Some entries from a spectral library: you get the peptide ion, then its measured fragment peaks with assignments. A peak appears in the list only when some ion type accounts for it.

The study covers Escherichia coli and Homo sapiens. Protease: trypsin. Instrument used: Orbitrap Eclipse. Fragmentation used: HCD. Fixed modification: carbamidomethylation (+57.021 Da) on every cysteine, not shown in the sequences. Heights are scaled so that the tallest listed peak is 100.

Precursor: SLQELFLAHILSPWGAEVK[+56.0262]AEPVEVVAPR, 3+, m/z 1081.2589
BEGIN PEAKS
1635.889 / 8 b14
1606.883 / 6 y15
1478.821 / 9 y13
1352.756 / 26 b12
1349.773 / 23 y12
1334.746 / 16 b12-H2O
1265.725 / 29 b11
1250.711 / 49 y11
1152.640 / 21 b10
1066.589 / 74 y10
1039.557 / 18 b9
1011.557 / 4 a9
995.551 / 43 y9
945.508 / 6 y17^2
902.498 / 5 b8
866.510 / 100 y8
670.389 / 8 y6
640.310 / 4 int PWGAEV
571.308 / 6 b5
541.346 / 11 y5
541.241 / 12 int PWGAE
484.277 / 4 int LQEL
458.224 / 6 b4
442.277 / 10 y4
425.240 / 9 int PVEV
412.198 / 7 int PWGA
385.208 / 10 int K[+56.0262]AE
371.194 / 6 int LQE
343.209 / 19 y3
341.161 / 7 int PWG
329.182 / 5 b3
326.172 / 6 int EPV
284.197 / 6 int VK[+56.0262]
284.139 / 6 int PW
272.172 / 19 y2
258.108 / 6 int QE
256.165 / 9 int K[+56.0262]A
201.123 / 7 b2
197.128 / 5 int PV
175.119 / 8 y1
173.128 / 6 a2
END PEAKS
Confidence: 90%